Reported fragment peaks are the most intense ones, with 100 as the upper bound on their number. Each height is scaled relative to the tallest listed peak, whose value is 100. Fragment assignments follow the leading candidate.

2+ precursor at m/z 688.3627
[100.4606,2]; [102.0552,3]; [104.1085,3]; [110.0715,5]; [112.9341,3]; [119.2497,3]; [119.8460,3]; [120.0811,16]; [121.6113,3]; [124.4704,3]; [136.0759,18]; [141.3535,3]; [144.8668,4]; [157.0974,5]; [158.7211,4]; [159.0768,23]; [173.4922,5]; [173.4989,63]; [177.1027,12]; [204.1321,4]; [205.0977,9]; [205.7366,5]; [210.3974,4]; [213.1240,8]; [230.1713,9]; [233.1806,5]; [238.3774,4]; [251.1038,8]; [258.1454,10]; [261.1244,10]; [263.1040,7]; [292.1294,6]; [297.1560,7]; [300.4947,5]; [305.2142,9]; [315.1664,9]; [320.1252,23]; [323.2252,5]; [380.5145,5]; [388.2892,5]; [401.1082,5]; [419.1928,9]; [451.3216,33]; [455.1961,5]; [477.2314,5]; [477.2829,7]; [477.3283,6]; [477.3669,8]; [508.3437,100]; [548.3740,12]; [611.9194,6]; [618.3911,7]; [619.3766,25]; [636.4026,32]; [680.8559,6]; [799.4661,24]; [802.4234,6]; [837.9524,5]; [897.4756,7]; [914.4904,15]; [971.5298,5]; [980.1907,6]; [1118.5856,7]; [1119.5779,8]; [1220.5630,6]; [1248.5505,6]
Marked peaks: 508.3437 y2+, 451.3216 y1+, 636.4026 y3+, 619.3766 y3-NH3+, 799.4661 y4+, 320.1252 internal-GFD, 159.0768 b2+, 136.0759 Y immonium, 120.0811 F immonium, 914.4904 y5+, 177.1027 internal-GF-CO, 258.1454 b3+, 305.2142 whole tag, 419.1928 internal-VGFD, 205.0977 internal-GF, 315.1664 b4+, 297.1560 b4-H2O+, 1118.5856 y7+, 263.1040 internal-FD, 618.3911 y3-H2O+, 292.1294 internal-YQ, 157.0974 internal-VG
Rank 1: SAVGFDYQGK[TMTpro]
Estimated confidence: 99%
Monoisotopic mass: 1374.7104 Da; Precursor mass error: +0.3 ppm; Intensity explained: 58%; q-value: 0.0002; Protein match: Src substrate cortactin (Cttn, Q60598); Observed mass: 1374.711 Da

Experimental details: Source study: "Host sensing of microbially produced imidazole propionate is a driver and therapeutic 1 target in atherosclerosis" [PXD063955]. The sample material stems from Mus musculus. Digestion protease: trypsin. How were the spectra acquired? On Orbitrap Fusion, using HCD.